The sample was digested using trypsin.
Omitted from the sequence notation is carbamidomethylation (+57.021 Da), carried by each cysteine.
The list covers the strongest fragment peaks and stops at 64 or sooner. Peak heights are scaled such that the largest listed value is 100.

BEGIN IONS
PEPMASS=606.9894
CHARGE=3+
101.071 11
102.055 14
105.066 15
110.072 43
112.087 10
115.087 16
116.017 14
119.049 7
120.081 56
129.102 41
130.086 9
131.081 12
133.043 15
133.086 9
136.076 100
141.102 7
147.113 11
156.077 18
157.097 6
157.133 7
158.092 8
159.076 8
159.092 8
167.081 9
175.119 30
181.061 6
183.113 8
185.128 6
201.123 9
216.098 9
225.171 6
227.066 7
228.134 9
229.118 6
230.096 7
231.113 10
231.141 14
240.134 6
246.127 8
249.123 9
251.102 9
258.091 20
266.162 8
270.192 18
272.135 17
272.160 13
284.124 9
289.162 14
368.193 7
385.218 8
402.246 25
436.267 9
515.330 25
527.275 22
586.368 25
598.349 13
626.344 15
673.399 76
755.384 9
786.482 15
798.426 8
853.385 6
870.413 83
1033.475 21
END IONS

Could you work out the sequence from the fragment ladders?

With m/z 606.9894 and charge 3+, the precursor has a neutral mass of 1817.946 Da.

We read the y series from the C-terminus, starting from water plus a proton (19.018):
y1 175.119: +156.101 = R
y2 289.162: +114.043 = N
y3 402.246: +113.084 = L/I
y4 515.330: +113.084 = L/I
y5 586.368: +71.038 = A
y6 673.399: +87.031 = S
y7 786.482: +113.083 = L/I
Taking the last y ion from MH+ leaves 1032.47 = an unread stretch

b series, N-terminal residue first, counted from a proton (1.007):
b2 270.192: +269.185 = possibly L/I + R
b4 527.275: +257.083 = possibly C(+57.02) + P, or E + Q
b5 626.344: +99.069 = V
b6 755.384: +129.040 = E
b7 870.413: +115.029 = D
b8 1033.475: +163.062 = Y

Combined: [269.185][257.083]VEDYLSALLNR. These steps give only the mass of each gap. L = Leu or Ile.

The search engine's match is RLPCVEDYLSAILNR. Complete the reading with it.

269.185 = RL (calculated 269.185)
257.083 = PC[Carbamidomethyl] (calculated 257.083)
Whole peptide: calculated 1817.946 Da, measured 1817.946.

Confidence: 99%
Fragment matches:
- imm. E, 102.055
- imm. R-NH3, 112.087
- internal SA-CO, 131.081
- imm. C(cam), 133.043
- imm. Y, 136.076
- internal AI-CO, 157.133
- y1-NH3, 158.092
- internal SA, 159.076
- y1, 175.119
- internal LS-H2O, 183.113
- internal AI, 185.128
- internal LS, 201.123
- internal LN, 228.134
- internal VE, 229.118
- internal PC-CO, 230.096
- internal PC, 258.091
- b2, 270.192
- y2-NH3, 272.135
- internal LSA, 272.160
- y2, 289.162
- y3-NH3, 385.218
- y3, 402.246
- y4, 515.330
- b4, 527.275
- y5, 586.368
- a5, 598.349
- b5, 626.344
- y6, 673.399
- b6, 755.384
- y7, 786.482
- b7-NH3, 853.385
- b7, 870.413
- b8, 1033.475